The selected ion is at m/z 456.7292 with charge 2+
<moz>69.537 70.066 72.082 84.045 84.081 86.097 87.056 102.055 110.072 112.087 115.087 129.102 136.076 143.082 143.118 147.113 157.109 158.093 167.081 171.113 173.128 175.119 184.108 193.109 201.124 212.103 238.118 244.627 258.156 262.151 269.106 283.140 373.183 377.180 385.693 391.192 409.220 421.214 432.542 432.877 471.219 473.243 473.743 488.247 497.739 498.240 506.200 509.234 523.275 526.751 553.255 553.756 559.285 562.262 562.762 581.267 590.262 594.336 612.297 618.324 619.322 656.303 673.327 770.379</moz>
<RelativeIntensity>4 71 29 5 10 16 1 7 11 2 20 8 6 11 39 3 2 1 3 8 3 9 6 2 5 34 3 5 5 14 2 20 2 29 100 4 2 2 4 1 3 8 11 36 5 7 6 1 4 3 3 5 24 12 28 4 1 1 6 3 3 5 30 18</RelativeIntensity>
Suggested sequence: AAPNAPESR [99%]
Explained intensity: 63% | Residues whose order the peaks leave open: none
Assignments:
- 175.119: y1
- 262.151: y2
- 391.192: y3
- 488.247: y4
- 244.627: y4^2
- 559.285: y5
- 673.327: y6
- 770.379: y7
- 385.693: y7^2
- 421.214: y8^2
- 143.082: b2
- 157.109: y1-H2O
- 158.093: y1-NH3
- 373.183: y3-H2O
- 471.219: y4-NH3
- 656.303: y6-NH3
- 377.180: y7-NH3^2
- 115.087: a2
- 184.108: int. PN-CO
- 212.103: int. PN
- 283.140: int. APN
- 509.234: int. PNAPE
- 70.066: immonium P
- 84.045: immonium E-H2O
- 87.056: immonium N
- 102.055: immonium E
- 112.087: immonium R-NH3

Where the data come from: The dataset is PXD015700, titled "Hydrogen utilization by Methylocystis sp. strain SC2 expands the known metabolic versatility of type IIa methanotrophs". Organism of origin: Methylocystis hydrogenophila. Recorded for this sample: strain: SC2; material: cells. Enzymatic digestion was performed using trypsin. Measurements were performed with Q Exactive as the instrument.